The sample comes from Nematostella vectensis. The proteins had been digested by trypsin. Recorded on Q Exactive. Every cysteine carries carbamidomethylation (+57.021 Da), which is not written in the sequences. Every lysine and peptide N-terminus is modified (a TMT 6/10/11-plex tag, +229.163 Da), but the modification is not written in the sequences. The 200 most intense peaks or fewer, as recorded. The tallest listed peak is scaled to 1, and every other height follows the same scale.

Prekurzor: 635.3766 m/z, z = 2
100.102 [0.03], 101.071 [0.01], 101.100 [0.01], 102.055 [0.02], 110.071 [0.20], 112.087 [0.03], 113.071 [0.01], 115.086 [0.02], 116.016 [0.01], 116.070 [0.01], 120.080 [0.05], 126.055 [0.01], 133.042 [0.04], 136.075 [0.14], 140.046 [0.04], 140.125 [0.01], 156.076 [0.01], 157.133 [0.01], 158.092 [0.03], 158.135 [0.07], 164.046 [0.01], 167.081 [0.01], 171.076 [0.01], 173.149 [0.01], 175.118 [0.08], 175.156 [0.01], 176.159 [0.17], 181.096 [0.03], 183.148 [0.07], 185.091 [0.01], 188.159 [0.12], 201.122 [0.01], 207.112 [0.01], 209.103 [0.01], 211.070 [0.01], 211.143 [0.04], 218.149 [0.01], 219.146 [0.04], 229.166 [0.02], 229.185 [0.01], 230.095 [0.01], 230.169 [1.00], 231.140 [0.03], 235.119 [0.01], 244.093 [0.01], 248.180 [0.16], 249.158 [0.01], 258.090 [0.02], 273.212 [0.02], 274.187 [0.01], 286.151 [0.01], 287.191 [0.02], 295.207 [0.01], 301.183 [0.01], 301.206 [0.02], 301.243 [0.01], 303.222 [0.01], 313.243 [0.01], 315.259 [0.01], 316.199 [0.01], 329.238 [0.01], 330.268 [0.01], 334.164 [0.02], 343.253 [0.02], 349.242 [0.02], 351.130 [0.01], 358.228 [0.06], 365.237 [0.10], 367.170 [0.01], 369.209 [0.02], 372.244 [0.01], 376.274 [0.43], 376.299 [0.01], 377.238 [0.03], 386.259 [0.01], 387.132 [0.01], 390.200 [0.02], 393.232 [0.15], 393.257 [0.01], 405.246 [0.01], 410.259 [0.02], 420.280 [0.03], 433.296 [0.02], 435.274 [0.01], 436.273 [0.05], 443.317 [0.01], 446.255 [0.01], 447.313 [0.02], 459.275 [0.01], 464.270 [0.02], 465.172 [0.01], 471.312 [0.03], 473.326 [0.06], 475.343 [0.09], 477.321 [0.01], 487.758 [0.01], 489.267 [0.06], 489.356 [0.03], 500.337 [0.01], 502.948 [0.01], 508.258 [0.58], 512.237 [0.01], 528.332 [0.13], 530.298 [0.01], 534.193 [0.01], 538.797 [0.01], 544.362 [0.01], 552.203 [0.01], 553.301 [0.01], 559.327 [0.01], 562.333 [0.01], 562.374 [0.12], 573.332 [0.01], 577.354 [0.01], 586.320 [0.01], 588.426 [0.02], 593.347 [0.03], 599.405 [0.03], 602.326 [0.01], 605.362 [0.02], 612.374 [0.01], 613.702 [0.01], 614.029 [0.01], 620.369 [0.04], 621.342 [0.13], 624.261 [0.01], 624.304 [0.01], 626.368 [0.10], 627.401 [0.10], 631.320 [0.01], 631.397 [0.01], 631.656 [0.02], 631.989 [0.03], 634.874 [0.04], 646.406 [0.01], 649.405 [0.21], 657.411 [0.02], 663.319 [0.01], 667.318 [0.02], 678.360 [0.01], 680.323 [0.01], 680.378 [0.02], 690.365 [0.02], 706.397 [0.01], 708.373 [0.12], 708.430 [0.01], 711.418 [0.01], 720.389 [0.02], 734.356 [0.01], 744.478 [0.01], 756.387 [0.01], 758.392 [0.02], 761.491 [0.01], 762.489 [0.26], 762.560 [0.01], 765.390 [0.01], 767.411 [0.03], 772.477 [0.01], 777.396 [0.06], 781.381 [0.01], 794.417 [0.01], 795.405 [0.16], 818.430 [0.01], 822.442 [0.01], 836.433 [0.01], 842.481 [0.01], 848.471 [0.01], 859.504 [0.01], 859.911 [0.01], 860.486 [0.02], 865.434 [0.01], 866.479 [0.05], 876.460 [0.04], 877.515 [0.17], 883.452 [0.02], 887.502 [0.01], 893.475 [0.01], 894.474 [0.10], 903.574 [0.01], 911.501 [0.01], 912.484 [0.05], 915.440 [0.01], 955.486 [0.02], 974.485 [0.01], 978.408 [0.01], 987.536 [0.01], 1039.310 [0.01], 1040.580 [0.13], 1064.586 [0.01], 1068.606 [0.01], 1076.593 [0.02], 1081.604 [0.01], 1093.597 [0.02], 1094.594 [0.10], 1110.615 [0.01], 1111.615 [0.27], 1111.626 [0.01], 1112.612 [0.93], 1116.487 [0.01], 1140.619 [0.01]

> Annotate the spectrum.
376.27 (y1 +K), 475.34 (y2 +V), 562.37 (y3 +S), 649.41 (y4 +S), 762.49 (y5 +L), 877.52 (y6 +D), 393.23 (b1 +Y), 508.26 (b2 +D), 621.34 (b3 +L), 708.37 (b4 +S), 795.41 (b5 +S), 894.47 (b6 +V), 544.36 (y3-18), 631.40 (y4-18), 316.20 (y4-18^2), 744.48 (y5-18), 859.50 (y6-18), 860.49 (y6-17), 690.37 (b4-18), 777.40 (b5-18), 876.46 (b6-18), 365.24 (a1), 593.35 (a3), 680.38 (a4), 767.41 (a5), 866.48 (a6), 626.37 (parent-18^2), 136.08 (imm Y), 230.17 (intact tag)

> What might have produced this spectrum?
YDLSSVK
Probability correct: 99%

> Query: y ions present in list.
y1, y2, y3, y4, y5 and y6.

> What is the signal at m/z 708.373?
m/z 708.373 is identified as b4, representing the first 4 residues (YDLS), charge 1+.

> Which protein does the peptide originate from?
Luciferin 4-monooxygenase (NEMVEDRAFT_v1g180632, A7RPW4), residues 297 to 303.

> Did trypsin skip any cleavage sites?
None present.